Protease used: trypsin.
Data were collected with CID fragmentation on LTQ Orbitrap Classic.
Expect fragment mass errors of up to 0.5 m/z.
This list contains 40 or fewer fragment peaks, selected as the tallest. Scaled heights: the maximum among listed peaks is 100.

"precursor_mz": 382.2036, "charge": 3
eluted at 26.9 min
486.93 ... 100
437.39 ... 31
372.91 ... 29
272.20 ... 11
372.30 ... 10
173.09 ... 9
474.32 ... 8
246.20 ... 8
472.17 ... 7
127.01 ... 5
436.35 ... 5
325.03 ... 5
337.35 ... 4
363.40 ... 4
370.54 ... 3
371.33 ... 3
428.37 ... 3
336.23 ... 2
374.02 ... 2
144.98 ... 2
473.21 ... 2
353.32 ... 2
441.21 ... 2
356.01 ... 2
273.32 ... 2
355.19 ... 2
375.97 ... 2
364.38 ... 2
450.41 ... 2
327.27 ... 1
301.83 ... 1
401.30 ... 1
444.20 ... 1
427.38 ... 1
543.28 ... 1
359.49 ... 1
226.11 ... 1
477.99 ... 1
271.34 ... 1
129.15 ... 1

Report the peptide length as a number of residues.
It contains 11 residues.

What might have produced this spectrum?
GDVEAAKDIAR
Conf.: almost certain, 99%

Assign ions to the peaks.
173.09 → b2
246.20 → y2
272.20 → b3
336.23 → b7 2+
337.35 → y6 2+
372.91 → y7 2+
437.39 → y8 2+
441.21 → b9-H2O 2+
472.17 → b5
473.21 → b5 13C
474.32 → y4
486.93 → y9 2+

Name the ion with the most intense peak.
mz=486.93; ion=y9 2+; description=the last 9 residues (VEAAKDIAR), charge 2+